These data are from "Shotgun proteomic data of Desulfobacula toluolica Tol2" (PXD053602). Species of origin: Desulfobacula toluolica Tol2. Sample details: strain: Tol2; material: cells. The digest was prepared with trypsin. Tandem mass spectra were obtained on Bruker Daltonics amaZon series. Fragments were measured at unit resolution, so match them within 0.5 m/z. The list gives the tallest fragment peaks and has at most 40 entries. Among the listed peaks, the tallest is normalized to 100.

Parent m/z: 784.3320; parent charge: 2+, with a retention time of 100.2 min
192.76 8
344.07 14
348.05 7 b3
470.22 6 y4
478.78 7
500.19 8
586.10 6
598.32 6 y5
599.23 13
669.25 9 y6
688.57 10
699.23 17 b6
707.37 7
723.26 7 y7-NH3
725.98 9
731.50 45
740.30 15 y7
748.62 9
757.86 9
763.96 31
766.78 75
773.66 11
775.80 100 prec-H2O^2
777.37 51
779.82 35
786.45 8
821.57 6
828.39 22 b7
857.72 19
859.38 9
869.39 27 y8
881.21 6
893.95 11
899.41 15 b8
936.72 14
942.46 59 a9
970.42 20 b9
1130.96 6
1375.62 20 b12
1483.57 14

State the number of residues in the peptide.
It contains 14 residues.

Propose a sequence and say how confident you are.
* AFEMGYEAAQNYSS: 0.99

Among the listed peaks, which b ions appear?
b3, b6, b7, b8, b9 and b12.

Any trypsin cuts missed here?
None.

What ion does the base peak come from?
Peak m/z 775.80 -> prec-H2O^2: the whole peptide after loss of water.

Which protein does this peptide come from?
IorB2: indolepyruvate oxidoreductase, subunit B (iorB2, K0NJ66), residues 186 to 199.